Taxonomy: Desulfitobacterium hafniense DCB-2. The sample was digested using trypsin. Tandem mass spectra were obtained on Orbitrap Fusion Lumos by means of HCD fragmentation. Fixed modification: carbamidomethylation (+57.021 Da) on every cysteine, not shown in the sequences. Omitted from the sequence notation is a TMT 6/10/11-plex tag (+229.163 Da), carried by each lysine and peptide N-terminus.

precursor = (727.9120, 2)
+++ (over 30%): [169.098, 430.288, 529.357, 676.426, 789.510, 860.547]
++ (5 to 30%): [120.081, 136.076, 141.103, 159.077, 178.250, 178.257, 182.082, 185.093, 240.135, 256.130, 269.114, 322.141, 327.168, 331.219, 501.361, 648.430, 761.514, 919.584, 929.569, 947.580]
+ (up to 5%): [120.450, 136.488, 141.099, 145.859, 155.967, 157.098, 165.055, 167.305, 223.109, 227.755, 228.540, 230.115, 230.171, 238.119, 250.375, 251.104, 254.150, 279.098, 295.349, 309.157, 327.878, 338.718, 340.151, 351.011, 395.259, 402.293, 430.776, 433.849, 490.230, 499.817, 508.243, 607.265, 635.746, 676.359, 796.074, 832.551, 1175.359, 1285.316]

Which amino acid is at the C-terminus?
Tyrosine, written Y.

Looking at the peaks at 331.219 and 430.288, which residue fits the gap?
Gap 99.069: valine (V), residue mass 99.068.

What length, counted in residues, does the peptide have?
12 residues in total.

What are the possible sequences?
- TVVFLASPAASY (0.99)

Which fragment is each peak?
120.081  Imm-F
136.076  Imm-Y
141.103  PA-CO internal
157.098  SP-CO internal
159.077  AS internal
169.098  PA internal
182.082  y1
185.093  SP internal
230.115  AAS internal
230.171  intact tag
238.119  ASP-H2O internal
240.135  PAA internal
251.104  y2-H2O
256.130  ASP internal
269.114  y2
322.141  y3-H2O
327.168  ASPA internal
331.219  b1
340.151  y3
402.293  a2
430.288  b2
490.230  y5-H2O
501.361  a3
508.243  y5
529.357  b3
648.430  a4
676.426  b4
761.514  a5
789.510  b5
832.551  a6
860.547  b6
919.584  a7
929.569  b7-H2O
947.580  b7

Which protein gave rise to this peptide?
3-oxoacyl-[acyl-carrier-protein] reductase (Dhaf_3817, B8FRS3), residues 222 to 233.

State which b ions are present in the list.
b1, b2, b3, b4, b5, b6 and b7.

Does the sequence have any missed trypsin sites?
Missed cleavages: none.